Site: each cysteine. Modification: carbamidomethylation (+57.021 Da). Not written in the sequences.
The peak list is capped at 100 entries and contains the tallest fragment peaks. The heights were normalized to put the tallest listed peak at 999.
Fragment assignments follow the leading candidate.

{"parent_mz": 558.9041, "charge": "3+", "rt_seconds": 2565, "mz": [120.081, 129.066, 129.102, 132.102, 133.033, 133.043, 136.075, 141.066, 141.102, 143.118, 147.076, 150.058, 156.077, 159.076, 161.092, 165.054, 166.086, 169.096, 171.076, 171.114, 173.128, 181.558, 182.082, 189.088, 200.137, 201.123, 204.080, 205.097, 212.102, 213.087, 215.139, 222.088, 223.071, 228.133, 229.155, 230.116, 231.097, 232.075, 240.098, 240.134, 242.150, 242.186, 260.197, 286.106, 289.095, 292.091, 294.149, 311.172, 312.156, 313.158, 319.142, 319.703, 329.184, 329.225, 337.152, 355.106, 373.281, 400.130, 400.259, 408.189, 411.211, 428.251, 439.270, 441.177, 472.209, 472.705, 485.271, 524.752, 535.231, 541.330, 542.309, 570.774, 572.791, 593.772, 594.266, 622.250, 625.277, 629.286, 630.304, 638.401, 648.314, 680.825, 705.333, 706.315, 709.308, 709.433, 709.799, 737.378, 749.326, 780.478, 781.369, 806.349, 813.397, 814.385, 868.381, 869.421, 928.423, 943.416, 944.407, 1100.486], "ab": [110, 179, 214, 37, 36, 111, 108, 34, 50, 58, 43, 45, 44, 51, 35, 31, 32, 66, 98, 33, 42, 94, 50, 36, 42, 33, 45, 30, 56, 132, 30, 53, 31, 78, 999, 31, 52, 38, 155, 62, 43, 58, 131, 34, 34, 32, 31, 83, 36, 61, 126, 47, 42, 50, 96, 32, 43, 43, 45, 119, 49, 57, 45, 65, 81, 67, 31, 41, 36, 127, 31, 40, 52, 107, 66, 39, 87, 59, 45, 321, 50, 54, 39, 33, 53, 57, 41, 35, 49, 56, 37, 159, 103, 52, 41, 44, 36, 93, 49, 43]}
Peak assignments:
y1+: 182.082
y2+: 319.142
y6+: 749.326
y7+: 806.349
y8+: 943.416
y8++: 472.209
y11++: 593.772
y12++: 629.286
y13++: 709.308
b2-H2O+: 240.098
b3-H2O+: 400.130
a2+: 230.116
immonium F: 120.081
immonium C(cam): 133.043
immonium Y: 136.075
Rank 1: EQCASGVHGPEGFHY, probability 0.99
Mods: only the fixed ones
Calculated mass: 1673.6893 Da
Share of listed intensity explained: 18%
Source protein: Interferon-induced, double-stranded RNA-activated protein kinase (EIF2AK2, P19525)
Residues: 119-133
Protein's organism: Homo sapiens
Precursor neutral mass: 1673.690 Da

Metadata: Species: Homo sapiens. Proteolysis: chymotrypsin. The peptide ions were fragmented by HCD; the mass spectrometer was Orbitrap Eclipse.